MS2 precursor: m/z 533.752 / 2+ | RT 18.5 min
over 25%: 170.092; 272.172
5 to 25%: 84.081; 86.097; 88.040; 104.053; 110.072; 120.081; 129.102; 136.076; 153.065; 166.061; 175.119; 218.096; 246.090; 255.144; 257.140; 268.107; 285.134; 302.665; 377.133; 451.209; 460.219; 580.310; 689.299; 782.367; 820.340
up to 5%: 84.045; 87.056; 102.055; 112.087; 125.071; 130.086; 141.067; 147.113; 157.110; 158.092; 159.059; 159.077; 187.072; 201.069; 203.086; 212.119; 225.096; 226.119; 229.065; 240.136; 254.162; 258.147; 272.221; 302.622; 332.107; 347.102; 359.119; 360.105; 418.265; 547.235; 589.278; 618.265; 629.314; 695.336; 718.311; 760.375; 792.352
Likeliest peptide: FHSDEYIR
Match confidence: 99%
Modifications: none
Molecular formula: C48H67N13O15
Share of listed intensity explained: 33%
Cleavages seen: 5 of 7
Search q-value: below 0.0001
Residues whose order the peaks leave open: E5-I7
Peak labels:
84.045  imm E-H2O
86.097  imm L/I
88.040  imm D
102.055  imm E
110.072  imm H
112.087  imm R-NH3
120.081  imm F
136.076  imm Y
157.110  y1-H2O
158.092  y1-NH3
175.119  y1
257.140  a2
285.134  b2
332.107  int SDE
451.209  y7-H2O 2+
460.219  y7 2+
580.310  y4
695.336  y5
782.367  y6
Likely co-fragmented peptide: NMMAAC(+57.02)DPR, 2+, precursor 533.22. Ions: b2 246.090, y2 272.172, b3 377.133, y5 618.265, y6 689.299, y7 820.340

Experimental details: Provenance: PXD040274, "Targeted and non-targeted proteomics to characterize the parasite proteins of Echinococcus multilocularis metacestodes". In terms of species, the sample is from Echinococcus multilocularis. Sample conditions: material: metacestode vesicle tissue; method: nanoLC C18, Q Exactive, data-dependent label-free. Digestion was done with trypsin. MS/MS fragmentation: HCD.